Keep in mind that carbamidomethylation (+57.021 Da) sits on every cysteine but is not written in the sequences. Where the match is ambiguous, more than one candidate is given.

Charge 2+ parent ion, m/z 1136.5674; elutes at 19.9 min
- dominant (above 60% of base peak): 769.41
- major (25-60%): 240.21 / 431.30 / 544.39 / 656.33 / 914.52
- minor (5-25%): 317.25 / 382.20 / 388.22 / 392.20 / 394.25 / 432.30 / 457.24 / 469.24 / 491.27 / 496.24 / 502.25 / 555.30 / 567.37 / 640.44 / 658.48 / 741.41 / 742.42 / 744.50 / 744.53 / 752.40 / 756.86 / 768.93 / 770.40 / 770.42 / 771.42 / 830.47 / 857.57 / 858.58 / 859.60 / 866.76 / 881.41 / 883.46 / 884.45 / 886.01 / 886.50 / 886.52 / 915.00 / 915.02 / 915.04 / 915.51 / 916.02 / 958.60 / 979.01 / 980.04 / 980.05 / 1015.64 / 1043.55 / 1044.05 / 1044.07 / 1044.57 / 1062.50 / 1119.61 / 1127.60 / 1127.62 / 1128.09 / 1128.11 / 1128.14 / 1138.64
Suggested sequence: SVEEGPGINDDGSGTISLLNVAK
Posterior probability: 0.99
Calculated mass: 2271.1230 Da; Mass error: -1.2 ppm; Matched intensity: 45%; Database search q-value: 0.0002; Protein match: Aminopeptidase Y (APE3, P37302); Protein positions: 317-339; Taxon: Saccharomyces cerevisiae; Cleavage: one end was not made by the enzyme; Stretches of unproven order: S1-V2, P6-G7, D10-S13, S17-L18, V21-K23
Assignments: y3+ (317.25), y4+ (431.30), y4+ iso1 (432.30), b5+ (502.25), y5+ (544.39), y6-NH3+ (640.44), b7+ (656.33), a8+ (741.41), y7+ (744.50), y15++ or b8-NH3+ (752.40), b8+ (769.41), b8+ iso1 (770.40), y8+ (857.57), b9+ (883.46), y18++ (886.01), y19++ (914.52), y9+ (958.60), y20++ (979.01), y10+ (1015.64), y21++ (1043.55), precursor-H2O++ (1127.60)

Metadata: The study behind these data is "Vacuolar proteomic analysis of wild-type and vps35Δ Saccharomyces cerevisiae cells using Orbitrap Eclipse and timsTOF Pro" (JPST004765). This one is from Saccharomyces cerevisiae. Recorded for this sample: strain: BY4741; material: isolated vacuoles; genotype: wild type; time: stationary phase. Digest: trypsin. Fragment masses are of low resolution, good to about 0.5 m/z.